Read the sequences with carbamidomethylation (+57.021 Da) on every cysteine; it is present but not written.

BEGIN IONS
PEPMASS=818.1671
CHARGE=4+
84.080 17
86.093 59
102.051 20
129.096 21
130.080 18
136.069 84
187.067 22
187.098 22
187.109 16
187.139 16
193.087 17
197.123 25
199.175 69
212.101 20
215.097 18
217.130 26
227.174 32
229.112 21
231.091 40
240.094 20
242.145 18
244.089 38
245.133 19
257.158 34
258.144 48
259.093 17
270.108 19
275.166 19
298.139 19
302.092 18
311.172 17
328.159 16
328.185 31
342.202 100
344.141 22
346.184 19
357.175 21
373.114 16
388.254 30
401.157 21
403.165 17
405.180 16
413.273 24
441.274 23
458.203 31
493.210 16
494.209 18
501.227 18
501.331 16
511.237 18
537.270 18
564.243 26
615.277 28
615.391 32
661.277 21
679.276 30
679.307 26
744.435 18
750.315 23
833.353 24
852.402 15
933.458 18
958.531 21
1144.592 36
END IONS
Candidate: LLDVPFTM[Oxidation]ADATTLTEAGYVGEDVENIIQK
ID confidence: probable
Monoisotopic mass: 3268.6061 Da
Mass error: +10.1 ppm
Intensity explained: 34%
Bonds covered: 11 of 29
Taxon: Klebsiella pneumoniae
Measured neutral mass: 3268.639 Da
Order taken from the database: P5-M8, A9-V20, G21-E22, D23-V24, Q29-K30
Fragment assignments:
Imm-K-NH3 84.080
b2 227.174
y2-H2O 257.158
y2-NH3 258.144
y2 275.166
int LDV 328.185
b3 342.202
int ENI 357.175
y3 388.254
a4 413.273
b4 441.274
int PFTM[Oxidation] 493.210
y4 501.331
y5 615.391
int PFTM[Oxidation]AD 679.276
y6 744.435
b8 933.458
y8 958.531
y10 1144.592

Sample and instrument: Sample organism: Klebsiella pneumoniae. Phosphoproteomics of bacteria using a phosphopeptide enrichment protocol designed to identify over 1000 phosphopeptides from a single bacterial sample, used to define serine/threonine phosphorylation motifs. Sample details: extract: phosphopeptide enrichment. The peptides result from digestion with trypsin. The instrument used was TripleTOF 5600.